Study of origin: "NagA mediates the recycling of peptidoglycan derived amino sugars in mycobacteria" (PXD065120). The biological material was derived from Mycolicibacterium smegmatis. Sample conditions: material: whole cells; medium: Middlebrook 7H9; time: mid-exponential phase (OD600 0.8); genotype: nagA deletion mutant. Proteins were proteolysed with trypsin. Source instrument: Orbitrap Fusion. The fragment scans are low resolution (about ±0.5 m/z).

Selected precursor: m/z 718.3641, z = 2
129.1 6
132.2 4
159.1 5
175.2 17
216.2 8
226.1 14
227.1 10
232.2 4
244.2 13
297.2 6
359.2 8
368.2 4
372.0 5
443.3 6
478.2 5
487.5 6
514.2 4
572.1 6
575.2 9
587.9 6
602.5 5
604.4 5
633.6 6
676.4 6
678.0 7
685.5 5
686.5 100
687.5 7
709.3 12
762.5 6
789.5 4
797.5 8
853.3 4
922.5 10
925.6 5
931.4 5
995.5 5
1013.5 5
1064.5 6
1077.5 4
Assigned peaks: y1 at 175.2; b2 at 244.2; b5 at 575.2; b2-H2O at 226.1; b4-NH3 at 443.3; b8-NH3 at 931.4; a2 at 216.2; b3 or y3 at 359.2; precursor-H2O++ at 709.3
Possible sequences:
#1 SRDTDLM(ox)IEAIR 0.90
Calculated monoisotopic mass: 1434.7137 Da; Bonds covered: 3 of 11; Protein match: 3-phosphoshikimate 1-carboxyvinyltransferase (aroA, I7FZ07); Position in protein: 65-76; Order taken from the database: S1-R2, D3-D5, L6-I11